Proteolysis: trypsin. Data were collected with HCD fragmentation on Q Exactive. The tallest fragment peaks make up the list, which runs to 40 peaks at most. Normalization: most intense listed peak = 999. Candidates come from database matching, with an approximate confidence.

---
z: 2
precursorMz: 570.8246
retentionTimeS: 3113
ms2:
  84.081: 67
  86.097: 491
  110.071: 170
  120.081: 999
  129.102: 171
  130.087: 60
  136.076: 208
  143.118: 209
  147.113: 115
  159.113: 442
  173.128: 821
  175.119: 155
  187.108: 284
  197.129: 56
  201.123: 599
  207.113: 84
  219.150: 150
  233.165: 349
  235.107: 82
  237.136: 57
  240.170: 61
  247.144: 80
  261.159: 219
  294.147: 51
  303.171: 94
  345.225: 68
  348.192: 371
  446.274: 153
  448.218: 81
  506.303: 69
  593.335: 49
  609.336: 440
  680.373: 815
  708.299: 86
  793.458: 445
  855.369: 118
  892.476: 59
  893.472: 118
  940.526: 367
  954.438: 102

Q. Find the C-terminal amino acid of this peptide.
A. Arginine (R)

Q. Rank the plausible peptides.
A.
- SLFLAYTVAR (99%)

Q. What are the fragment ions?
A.
86.097	imm(L/I)
120.081	imm(F)
136.076	imm(Y)
173.128	a2
175.119	y1
201.123	b2
207.113	internal AY-CO
233.165	internal LF-CO
235.107	internal AY
261.159	internal LF
345.225	y3
348.192	b3
446.274	y4
609.336	y5
680.373	y6
793.458	y7
940.526	y8

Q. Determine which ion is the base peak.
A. Assignment for m/z 120.081: imm(F), i.e. the immonium ion of phenylalanine.

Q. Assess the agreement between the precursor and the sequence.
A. m/z (calc) = 570.8242; error = +0.7 ppm.

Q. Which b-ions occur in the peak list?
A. b2 and b3.